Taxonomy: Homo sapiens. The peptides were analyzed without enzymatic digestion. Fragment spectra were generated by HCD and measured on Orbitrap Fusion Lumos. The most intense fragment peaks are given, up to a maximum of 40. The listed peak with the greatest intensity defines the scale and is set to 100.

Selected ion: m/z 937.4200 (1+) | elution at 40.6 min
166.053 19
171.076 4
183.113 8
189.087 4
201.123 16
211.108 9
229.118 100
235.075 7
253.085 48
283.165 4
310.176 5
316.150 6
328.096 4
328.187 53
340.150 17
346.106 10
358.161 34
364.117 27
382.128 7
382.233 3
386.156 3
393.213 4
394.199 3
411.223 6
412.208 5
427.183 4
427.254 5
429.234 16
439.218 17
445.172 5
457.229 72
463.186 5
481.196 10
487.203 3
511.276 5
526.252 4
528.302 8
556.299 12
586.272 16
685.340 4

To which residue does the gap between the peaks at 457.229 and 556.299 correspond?
The gap equals 99.070 and corresponds to valine (V), which has a residue mass of 99.068.

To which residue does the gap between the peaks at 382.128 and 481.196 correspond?
Gap 99.068: valine (V), residue mass 99.068.

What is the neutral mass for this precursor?
Take the m/z, subtract 1.00728, multiply what remains by 1, and you get 936.413 Da.

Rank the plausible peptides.
VEVEVESM(+15.99) (confidence 0.95)

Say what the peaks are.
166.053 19 y1
171.076 4 unknown
183.113 8 unknown
189.087 4 y2-CH4SO
201.123 16 a2
211.108 9 unknown
229.118 100 b2
235.075 7 y2-H2O
253.085 48 y2
283.165 4 unknown
310.176 5 unknown
316.150 6 VES internal
328.096 4 unknown
328.187 53 b3
340.150 17 EVE-H2O internal
346.106 10 unknown
358.161 34 EVE internal
364.117 27 y3-H2O
382.128 7 y3
382.233 3 unknown
386.156 3 unknown
393.213 4 unknown
394.199 3 unknown
411.223 6 unknown
412.208 5 unknown
427.183 4 unknown
427.254 5 unknown
429.234 16 a4
439.218 17 b4-H2O
445.172 5 unknown
457.229 72 b4
463.186 5 y4-H2O
481.196 10 y4
487.203 3 unknown
511.276 5 unknown
526.252 4 unknown
528.302 8 a5
556.299 12 b5
586.272 16 unknown
685.340 4 b6